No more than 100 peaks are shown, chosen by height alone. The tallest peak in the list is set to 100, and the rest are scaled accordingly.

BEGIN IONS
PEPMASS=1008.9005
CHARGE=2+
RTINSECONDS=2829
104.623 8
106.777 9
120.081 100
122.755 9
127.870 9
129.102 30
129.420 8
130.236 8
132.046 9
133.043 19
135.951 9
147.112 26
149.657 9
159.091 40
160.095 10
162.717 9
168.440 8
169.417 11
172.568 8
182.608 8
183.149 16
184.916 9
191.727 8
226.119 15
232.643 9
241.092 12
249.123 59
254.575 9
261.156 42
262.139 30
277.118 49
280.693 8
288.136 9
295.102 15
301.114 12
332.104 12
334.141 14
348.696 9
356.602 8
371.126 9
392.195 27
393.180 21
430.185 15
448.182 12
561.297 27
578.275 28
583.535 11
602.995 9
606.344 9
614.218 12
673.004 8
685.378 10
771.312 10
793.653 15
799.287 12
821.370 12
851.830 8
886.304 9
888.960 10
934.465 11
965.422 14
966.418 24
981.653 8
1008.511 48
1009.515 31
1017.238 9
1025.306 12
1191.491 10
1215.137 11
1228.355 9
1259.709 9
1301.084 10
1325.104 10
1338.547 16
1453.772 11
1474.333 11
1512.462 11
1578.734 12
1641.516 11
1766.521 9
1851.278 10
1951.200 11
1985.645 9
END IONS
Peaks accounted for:
147.112	y1
261.156	y2
392.195	y3
578.275	y4
821.370	y6
965.422	y8
1338.547	y11
277.118	b2
334.141	b3
448.182	b4
129.102	y1-18
1191.491	y10-18
249.123	a2
301.114	EGN internal
332.104	GNC[Carbamidomethyl] internal
430.185	GWW internal
120.081	F immonium
133.043	C(cam) immonium
159.091	W immonium
160.095	W immonium 13C
Peptide candidates:
1. FEGNC[Carbamidomethyl]AEQ[Deamidated]DGSGWWMNK [confident]
Molecular formula: C86H117N23O30S2
Calculated mass: 2015.7778 Da
Precursor error: +4.3 ppm
Backbone bonds with an ion: 10 of 16
Protein: Fibrinogen gamma chain (FGG, P02679)
Protein positions: 348-364
Protein's organism: Homo sapiens

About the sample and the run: organism=Homo sapiens. Sample conditions: clinical group: histologically normal; time: adult; material: lung; extract: basic reversed-phase peptide fractionation; method: basic reversed-phase fractionation, LTQ Orbitrap Velos; fraction: 05. Digestion protease: trypsin. Fragmentation technique: HCD.